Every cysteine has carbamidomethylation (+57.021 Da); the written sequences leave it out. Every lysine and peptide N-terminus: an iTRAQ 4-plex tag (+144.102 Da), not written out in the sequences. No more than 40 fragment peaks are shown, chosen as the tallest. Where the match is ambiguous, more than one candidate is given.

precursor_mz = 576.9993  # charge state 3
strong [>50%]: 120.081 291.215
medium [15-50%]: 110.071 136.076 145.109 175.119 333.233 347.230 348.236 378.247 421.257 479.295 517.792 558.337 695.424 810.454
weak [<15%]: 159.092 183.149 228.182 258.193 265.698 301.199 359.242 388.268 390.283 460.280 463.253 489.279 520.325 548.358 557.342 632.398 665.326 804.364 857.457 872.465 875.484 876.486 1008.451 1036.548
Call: IKYPEN(deam)FFLLR
Match probability: 0.99
Mods: deamidation on N6
Molecular formula: C79[13C]6H129N17[15N]2O19
Calculated mass: 1727.9854 Da
Mass error: -5.4 ppm
Intensity explained: 44%
Cleavages seen: 7 of 10
Fragment matches:
175.119  y1
548.358  y4
695.424  y5
810.454  y6
1036.548  y8
258.193  b1
265.698  b2^2+
347.230  b3^2+
460.280  b5^2+
517.792  b6^2+
120.081  Imm-F
136.076  Imm-Y
145.109  cleaved tag

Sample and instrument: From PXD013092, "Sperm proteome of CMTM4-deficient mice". Sample organism: Mus musculus. Experimental condition: material: sperm; itraq mix: Cmtm4 knockout and wild type. Protease for the digest: trypsin. Measurements were performed with Q Exactive as the instrument.